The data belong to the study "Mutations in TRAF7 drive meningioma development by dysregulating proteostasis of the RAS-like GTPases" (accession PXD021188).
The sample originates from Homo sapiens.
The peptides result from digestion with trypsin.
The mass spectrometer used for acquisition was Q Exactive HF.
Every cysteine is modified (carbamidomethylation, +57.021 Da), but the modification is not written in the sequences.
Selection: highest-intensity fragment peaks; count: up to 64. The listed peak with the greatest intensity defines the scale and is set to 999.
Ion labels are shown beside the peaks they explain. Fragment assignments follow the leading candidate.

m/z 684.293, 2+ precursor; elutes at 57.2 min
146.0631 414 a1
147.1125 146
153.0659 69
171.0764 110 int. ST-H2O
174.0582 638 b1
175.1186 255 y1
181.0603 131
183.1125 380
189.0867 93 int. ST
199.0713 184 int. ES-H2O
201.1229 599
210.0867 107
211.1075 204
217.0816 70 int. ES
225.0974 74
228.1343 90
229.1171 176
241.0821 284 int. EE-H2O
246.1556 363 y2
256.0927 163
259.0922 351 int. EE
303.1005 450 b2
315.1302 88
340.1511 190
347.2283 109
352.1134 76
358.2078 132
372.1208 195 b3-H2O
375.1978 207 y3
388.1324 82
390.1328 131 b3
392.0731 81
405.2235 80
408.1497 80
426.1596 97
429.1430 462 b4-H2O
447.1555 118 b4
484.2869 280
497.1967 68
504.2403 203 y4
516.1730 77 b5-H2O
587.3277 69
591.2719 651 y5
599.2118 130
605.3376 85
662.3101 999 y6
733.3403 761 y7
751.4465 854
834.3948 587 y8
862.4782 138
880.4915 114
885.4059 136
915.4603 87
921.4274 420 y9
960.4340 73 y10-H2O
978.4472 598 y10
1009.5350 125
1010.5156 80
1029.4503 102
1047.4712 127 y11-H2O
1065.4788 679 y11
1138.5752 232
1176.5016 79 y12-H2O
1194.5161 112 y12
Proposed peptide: (ac)-MESGSTAASEEAR
Certainty: 99%
Calculated monoisotopic mass: 1366.5671 Da
Share of listed intensity explained: 63%
Bonds covered: 12 of 12
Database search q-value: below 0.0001
Protein: cAMP-dependent protein kinase type I-alpha regulatory subunit (PRKAR1A, P10644)
Residues: 1-13
Protein's organism: Homo sapiens
Neutral mass: 1366.571 Da